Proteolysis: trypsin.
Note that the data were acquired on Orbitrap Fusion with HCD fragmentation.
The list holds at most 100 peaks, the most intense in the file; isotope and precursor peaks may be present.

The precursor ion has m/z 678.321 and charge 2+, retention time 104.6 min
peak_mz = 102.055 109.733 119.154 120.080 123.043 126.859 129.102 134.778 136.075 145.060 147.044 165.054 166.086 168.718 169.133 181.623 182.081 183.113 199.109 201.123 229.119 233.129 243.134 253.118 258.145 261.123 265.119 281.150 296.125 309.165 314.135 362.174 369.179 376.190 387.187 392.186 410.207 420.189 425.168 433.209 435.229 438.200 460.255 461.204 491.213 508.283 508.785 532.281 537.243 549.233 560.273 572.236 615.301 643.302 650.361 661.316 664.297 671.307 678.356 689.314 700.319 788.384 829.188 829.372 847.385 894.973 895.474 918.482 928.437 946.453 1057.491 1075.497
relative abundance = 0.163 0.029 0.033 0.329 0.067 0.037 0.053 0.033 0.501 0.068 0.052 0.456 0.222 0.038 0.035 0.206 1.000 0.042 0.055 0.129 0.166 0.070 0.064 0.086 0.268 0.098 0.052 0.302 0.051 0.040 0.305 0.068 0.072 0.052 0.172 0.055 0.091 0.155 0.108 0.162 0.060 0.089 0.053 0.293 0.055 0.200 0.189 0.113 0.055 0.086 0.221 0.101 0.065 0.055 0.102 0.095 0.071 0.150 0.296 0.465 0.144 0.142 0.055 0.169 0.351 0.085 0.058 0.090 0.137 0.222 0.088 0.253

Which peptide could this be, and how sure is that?
SGLEPTDFVEVY
Confidence: firm
Other possibilities: -

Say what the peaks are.
- 102.055: immonium E
- 120.080: immonium F
- 136.075: immonium Y
- 145.060: b2
- 182.081: y1
- 199.109: PT internal
- 201.123: VE-CO internal
- 229.119: VE internal
- 243.134: LE internal
- 258.145: b3
- 281.150: y2
- 296.125: PTD-H2O internal
- 314.135: PTD internal
- 362.174: DFV internal
- 369.179: b4-H2O
- 376.190: FVE internal
- 387.187: b4
- 392.186: y3-H2O
- 461.204: PTDF internal
- 491.213: DFVE internal
- 560.273: PTDFV internal
- 689.314: PTDFVE internal
- 700.319: b7
- 829.372: b8-H2O
- 847.385: b8
- 928.437: b9-H2O
- 946.453: b9
- 1057.491: b10-H2O
- 1075.497: b10